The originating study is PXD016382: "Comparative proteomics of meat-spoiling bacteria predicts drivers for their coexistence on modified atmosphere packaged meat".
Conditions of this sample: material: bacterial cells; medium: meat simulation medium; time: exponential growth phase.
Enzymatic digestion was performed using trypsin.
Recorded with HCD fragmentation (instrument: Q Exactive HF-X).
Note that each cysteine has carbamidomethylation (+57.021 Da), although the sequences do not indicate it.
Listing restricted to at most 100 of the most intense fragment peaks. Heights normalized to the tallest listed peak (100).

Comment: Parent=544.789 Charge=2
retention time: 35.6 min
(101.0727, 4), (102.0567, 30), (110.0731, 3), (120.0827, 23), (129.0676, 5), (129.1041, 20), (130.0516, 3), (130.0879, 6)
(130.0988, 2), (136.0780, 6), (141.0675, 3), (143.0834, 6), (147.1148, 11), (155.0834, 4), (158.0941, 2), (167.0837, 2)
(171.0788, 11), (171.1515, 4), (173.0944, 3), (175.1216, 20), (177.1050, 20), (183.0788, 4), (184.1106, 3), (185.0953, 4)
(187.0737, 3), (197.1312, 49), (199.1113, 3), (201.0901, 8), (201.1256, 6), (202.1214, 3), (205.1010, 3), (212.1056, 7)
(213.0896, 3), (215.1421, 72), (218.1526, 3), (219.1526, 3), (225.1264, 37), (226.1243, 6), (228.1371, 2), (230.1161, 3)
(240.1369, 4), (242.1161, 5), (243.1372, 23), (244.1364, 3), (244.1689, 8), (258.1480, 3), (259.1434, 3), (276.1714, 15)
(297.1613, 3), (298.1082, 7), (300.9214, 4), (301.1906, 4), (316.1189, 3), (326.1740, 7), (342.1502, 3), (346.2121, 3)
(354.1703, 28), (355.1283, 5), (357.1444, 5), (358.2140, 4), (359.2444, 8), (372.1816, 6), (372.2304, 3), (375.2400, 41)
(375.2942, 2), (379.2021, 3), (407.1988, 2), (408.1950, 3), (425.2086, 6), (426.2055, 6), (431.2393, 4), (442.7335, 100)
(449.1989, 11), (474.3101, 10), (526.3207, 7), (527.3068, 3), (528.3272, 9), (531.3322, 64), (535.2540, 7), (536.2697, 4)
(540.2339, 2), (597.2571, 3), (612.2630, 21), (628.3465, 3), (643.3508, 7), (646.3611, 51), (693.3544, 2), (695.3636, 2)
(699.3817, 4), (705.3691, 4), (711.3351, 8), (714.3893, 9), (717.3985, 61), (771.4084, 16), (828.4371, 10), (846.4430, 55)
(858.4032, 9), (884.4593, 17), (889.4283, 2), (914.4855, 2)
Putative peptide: ELEADGVVTR, probability 0.99
PTMs: none
Calculated monoisotopic mass: 1087.5510 Da
Matched intensity: 51%
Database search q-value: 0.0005
Protein's organism: Carnobacterium maltaromaticum
Order not fixed by the main ion series: E1-L2
Peaks accounted for: a1 at 102.0567, y1-NH3 at 158.0941, internal EA-CO at 173.0944, y1 at 175.1216, internal EA-H2O at 183.0788, internal AD at 187.0737, internal EA at 201.0901, internal VT at 201.1256, a2 at 215.1421, b2-H2O at 225.1264, b2 at 243.1372, y2-NH3 at 259.1434, y2 at 276.1714, internal EAD-H2O at 298.1082, internal EAD at 316.1189, b3-H2O at 354.1703, y3-NH3 at 358.2140, b3 at 372.1816, y3 at 375.2400, b4-H2O at 425.2086, y4 at 474.3101, y5 at 531.3322, b5-H2O at 540.2339, b6-H2O at 597.2571, y6-H2O at 628.3465, y6 at 646.3611, y7-H2O at 699.3817, y7 at 717.3985, y8-H2O at 828.4371, y8 at 846.4430